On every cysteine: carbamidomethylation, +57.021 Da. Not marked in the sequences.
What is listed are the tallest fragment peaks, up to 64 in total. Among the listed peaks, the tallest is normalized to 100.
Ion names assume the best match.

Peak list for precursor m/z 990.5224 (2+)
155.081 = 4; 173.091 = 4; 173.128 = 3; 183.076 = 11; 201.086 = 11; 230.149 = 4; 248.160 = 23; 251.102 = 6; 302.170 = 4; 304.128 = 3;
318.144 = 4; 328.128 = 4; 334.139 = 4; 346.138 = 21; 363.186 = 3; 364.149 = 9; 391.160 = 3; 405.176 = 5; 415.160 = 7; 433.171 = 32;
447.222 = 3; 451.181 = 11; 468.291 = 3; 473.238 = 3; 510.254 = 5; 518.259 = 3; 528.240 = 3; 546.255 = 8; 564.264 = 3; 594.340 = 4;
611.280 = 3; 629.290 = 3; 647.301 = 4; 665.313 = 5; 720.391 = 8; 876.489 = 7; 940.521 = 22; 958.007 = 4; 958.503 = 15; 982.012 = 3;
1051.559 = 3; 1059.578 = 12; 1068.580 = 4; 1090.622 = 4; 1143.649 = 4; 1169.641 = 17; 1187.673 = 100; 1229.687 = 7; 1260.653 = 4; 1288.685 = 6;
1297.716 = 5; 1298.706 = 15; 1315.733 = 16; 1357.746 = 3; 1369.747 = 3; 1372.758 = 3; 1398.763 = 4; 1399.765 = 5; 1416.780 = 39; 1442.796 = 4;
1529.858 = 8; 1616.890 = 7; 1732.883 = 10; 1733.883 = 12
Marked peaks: 173.091 [a2], 183.076 [b2-H2O], 201.086 [b2], 230.149 [y2-H2O], 248.160 [y2], 251.102 [internal YS], 302.170 [internal SLT], 346.138 [b3-H2O], 363.186 [y3], 364.149 [b3], 433.171 [b4-H2O], 451.181 [b4], 468.291 [internal PTIR], 473.238 [internal PIFD], 510.254 [y4], 546.255 [b5-H2O], 564.264 [b5], 594.340 [y10++], 647.301 [b6-H2O], 665.313 [b6], 720.391 [y6], 876.489 [y7], 982.012 [precursor-NH3++], 1090.622 [y9], 1187.673 [y10], 1260.653 [b11], 1297.716 [y11-H2O], 1298.706 [y11-NH3], 1315.733 [y11], 1398.763 [y12-H2O], 1399.765 [y12-NH3], 1416.780 [y12], 1529.858 [y13], 1616.890 [y14], 1732.883 [b15], 1733.883 [b15 isotope]
Leading candidate: [+42.0106]-GTYSLTQPTIRPIFDTK 85%; else something unlisted 15%
Mods: acetylation on the N-terminus | Formula: C90H142N22O28 | Theoretical neutral mass: 1979.0364 Da | Error: -3.1 ppm | Matched intensity: 73% | Bond coverage: 12 of 16 | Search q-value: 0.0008

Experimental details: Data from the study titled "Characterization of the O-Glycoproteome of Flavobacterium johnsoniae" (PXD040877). The sample was obtained from Flavobacterium johnsoniae UW101. Sample conditions: strain: UW101; extract: SDS-PAGE gel bands, trypsin digest. Cleaved with trypsin. Run on Orbitrap Fusion Lumos.